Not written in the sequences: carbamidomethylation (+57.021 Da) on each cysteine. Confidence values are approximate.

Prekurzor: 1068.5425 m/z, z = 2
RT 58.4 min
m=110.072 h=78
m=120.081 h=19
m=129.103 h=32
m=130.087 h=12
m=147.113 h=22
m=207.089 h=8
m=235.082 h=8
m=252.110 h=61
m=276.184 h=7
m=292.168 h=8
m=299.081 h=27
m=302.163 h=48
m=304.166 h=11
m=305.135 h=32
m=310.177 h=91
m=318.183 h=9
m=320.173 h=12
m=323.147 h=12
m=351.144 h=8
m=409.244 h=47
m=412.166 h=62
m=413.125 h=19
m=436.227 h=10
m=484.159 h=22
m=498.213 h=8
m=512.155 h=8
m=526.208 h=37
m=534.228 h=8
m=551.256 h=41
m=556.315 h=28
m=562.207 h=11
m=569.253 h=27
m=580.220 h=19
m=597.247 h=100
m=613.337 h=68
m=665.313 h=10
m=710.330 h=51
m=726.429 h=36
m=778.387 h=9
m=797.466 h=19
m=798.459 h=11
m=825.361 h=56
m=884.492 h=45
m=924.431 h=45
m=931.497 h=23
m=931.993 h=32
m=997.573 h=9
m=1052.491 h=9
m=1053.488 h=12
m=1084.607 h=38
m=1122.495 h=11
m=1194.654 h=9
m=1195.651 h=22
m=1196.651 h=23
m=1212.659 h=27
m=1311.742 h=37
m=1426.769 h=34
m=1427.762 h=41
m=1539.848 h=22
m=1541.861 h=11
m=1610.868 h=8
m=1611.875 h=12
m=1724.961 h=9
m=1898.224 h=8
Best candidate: LCHN(deam)ALDVQSLSALGFVYK (confidence 99%)
Elemental formula: C96H150N24O29S
Share of listed intensity explained: 73%
Protein's organism: Homo sapiens
Observed mass: 2135.070 Da
Order taken from the database: L1-C2, H3-N4
Peak identities:
110.072	imm H
120.081	imm F
129.103	y1-18
130.087	y1-17
147.113	y1
292.168	y2-18
304.166	int GFV
310.177	y2
318.183	int LGF
409.244	y3
413.125	int CHN(deam)
484.159	int CHN(deam)A
498.213	a4
526.208	b4
556.315	y4
569.253	a5
580.220	b5-17
597.247	b5
613.337	y5
710.330	b6
726.429	y6
797.466	y7
825.361	b7
884.492	y8
924.431	b8
931.993	y17^2
997.573	y9
1052.491	b9
1084.607	y10
1122.495	b10-17
1194.654	y11-18
1195.651	y11-17
1196.651	y11-17 iso1
1212.659	y11
1311.742	y12
1426.769	y13
1427.762	y13 iso1
1539.848	y14
1610.868	y15
1611.875	y15 iso1

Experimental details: Sample species: Homo sapiens. Digest: trypsin. Ions fragmented via HCD.